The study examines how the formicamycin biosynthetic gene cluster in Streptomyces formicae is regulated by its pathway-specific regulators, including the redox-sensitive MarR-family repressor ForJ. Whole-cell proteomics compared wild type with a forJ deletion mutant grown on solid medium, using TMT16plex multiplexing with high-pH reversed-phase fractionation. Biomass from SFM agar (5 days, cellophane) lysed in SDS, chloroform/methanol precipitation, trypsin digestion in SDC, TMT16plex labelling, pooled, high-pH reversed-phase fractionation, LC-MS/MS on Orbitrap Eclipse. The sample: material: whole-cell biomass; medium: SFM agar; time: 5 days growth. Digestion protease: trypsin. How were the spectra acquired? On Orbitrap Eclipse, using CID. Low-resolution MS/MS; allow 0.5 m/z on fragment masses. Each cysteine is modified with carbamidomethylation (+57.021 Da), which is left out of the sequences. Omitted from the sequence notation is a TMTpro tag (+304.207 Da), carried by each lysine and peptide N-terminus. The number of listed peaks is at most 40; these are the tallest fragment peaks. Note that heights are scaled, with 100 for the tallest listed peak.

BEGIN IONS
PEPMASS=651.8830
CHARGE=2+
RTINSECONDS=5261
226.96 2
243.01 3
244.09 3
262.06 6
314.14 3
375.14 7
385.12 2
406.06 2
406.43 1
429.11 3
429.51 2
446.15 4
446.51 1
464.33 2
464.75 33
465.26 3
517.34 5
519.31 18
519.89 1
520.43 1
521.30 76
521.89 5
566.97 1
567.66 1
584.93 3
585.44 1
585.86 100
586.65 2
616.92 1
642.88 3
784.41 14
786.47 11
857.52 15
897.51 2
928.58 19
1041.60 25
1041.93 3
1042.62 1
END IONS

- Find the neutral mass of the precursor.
  Applying (m/z − 1.00728) × 2 yields 1301.751 Da.

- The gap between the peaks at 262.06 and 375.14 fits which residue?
  Gap of 113.08 observed, consistent with residue mass 113.08 for leucine or isoleucine (L/I).

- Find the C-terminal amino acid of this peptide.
  Asparagine [N].

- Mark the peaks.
  244.09 = y2-18, 262.06 = y2, 375.14 = y3, 429.11 = y4-17, 446.15 = y4, 517.34 = y5, 519.31 = b2, 642.88 = precursor-18^2+, 784.41 = y8, 786.47 = b5, 857.52 = b6, 897.51 = y9, 928.58 = b7, 1041.60 = b8

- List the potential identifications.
  1. TLPGLAALEN | 99%

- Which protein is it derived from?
  Phosphoglycerate kinase (pgk, A0A291Q5S5), residues 394 to 403.

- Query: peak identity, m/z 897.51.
  That's y9 at m/z 897.51, in other words the last 9 residues (LPGLAALEN), charge 1+.

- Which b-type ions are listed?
  b2, b5, b6, b7 and b8.

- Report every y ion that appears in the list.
  y2, y3, y4, y5, y8 and y9.